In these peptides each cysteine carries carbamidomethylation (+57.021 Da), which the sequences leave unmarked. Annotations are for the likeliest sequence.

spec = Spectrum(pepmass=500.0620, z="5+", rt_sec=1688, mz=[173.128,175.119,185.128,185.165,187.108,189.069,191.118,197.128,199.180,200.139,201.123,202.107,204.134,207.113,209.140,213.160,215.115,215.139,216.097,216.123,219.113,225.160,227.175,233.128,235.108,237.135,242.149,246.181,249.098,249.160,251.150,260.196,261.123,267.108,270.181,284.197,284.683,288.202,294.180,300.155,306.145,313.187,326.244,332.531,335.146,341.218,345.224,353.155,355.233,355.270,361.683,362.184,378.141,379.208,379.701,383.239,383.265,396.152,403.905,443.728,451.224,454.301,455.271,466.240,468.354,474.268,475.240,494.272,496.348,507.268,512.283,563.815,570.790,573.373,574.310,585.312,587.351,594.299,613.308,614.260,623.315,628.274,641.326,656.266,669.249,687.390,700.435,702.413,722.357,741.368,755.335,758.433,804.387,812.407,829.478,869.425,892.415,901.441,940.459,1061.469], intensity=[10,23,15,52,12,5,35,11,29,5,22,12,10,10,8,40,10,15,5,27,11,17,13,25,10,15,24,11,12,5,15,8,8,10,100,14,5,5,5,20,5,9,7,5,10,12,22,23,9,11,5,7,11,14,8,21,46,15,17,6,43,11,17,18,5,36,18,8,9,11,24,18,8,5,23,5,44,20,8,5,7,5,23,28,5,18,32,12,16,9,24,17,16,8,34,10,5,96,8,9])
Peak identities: {"246.181": "y2+", "383.239": "y3+", "512.283": "y4+", "641.326": "y5+", "804.387": "y6+", "901.441": "y7+", "451.224": "y7++", "1061.469": "y8+", "270.181": "b3+", "383.265": "b4+", "496.348": "b5+", "494.272": "y4-H2O+", "623.315": "y5-H2O+", "355.270": "a4+", "468.354": "a5+", "306.145": "int AFS", "326.244": "int LVL", "335.146": "int SQH-H2O", "353.155": "int SQH", "378.141": "int EEH-H2O", "379.208": "int QHL", "396.152": "int EEH", "466.240": "int SQHL", "507.268": "int QHLQ", "656.266": "int PYEEH", "755.335": "int PYEEHV"}
Possible identities:
- GLVLIAFSQHLQQCPYEEHVK, very strong, 99%
Mods: only the fixed ones
Precursor mass error: +4.2 ppm
Matched intensity: 36%
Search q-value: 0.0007

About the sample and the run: Protein digestion was performed with trypsin. The instrument was Q Exactive, and the fragmentation method was HCD.